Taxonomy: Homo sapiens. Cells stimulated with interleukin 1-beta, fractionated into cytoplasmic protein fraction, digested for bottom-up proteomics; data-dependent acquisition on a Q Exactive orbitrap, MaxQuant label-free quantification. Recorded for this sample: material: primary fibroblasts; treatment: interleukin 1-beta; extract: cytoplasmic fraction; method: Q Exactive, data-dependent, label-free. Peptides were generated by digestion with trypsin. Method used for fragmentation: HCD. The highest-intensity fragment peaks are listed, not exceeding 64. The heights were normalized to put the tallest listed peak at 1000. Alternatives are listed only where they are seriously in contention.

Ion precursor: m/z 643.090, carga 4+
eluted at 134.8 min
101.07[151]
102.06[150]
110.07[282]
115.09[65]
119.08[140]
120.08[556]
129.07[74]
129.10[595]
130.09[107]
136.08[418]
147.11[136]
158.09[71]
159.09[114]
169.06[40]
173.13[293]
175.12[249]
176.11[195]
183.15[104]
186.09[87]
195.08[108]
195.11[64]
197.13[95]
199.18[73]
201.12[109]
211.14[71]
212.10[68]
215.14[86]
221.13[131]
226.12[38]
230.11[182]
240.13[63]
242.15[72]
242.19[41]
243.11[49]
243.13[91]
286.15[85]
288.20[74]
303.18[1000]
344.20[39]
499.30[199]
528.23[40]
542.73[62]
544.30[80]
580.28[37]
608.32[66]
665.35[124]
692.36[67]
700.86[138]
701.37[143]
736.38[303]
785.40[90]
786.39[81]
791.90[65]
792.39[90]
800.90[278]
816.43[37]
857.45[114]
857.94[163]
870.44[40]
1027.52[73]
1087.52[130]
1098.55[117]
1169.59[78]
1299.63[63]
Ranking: {"TQKLQQELEAANQSLAELRDQR": "very strong, 99%"}
Modified residues: none
Monoisotopic mass: 2568.3256 Da
Matched intensity: 41%
Protein match: GRIP1-associated protein 1 (GRIPAP1, Q4V328)
Residues: 278-299
Species: Homo sapiens
Measured neutral mass: 2568.331 Da
Assignments:
* 175.12 = y1+
* 303.18 = y2+
* 344.20 = y5++
* 816.43 = y6+
* 544.30 = y9++
* 608.32 = y10++
* 665.35 = y11++
* 700.86 = y12++
* 736.38 = y13++
* 800.90 = y14++
* 857.45 = y15++
* 230.11 = b2+
* 158.09 = y1-NH3+
* 286.15 = y2-NH3+
* 870.44 = y7-NH3+
* 692.36 = y12-NH3++
* 791.90 = y14-H2O++
* 792.39 = y14-NH3++
* 212.10 = b2-H2O+
* 101.07 = immonium Q
* 102.06 = immonium E
* 701.37 = y12++ iso1
* 857.94 = y15++ iso1